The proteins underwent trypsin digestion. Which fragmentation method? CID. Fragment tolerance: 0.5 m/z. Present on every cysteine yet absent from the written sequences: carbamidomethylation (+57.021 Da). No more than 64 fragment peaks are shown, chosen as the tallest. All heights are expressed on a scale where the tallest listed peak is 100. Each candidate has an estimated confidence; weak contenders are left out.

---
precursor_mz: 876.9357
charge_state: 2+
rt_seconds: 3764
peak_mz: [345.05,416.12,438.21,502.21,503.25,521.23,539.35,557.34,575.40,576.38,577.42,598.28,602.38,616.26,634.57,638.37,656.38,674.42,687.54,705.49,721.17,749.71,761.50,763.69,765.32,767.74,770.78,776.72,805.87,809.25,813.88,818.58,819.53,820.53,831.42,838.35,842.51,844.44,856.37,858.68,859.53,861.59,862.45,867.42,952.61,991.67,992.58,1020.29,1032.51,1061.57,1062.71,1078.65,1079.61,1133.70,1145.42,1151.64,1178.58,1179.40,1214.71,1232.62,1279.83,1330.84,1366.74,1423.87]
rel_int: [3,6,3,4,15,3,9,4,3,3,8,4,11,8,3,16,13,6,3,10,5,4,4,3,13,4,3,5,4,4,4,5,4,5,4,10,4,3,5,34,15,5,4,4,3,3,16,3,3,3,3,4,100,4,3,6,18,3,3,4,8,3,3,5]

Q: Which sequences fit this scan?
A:
1. VTEGSTVSINYVSGSSR[+10.0083] [almost certain, 99%]

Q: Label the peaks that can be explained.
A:
y10 1079.61
y11 1178.58
y9 992.58
y5 503.25
y7 765.32
b7-18 656.38
y6 602.38
y12 1279.83
b11 1151.64
b7 674.42
y4 416.12
y14 1423.87
y8-18 861.59
b9-18 856.37
b6-18 557.34
b12-18 1232.62
b11-18 1133.70
b8 761.50
y10-18 1061.57
y11 iso1 1179.40
b6 575.40

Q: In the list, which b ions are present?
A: b6, b7, b8 and b11.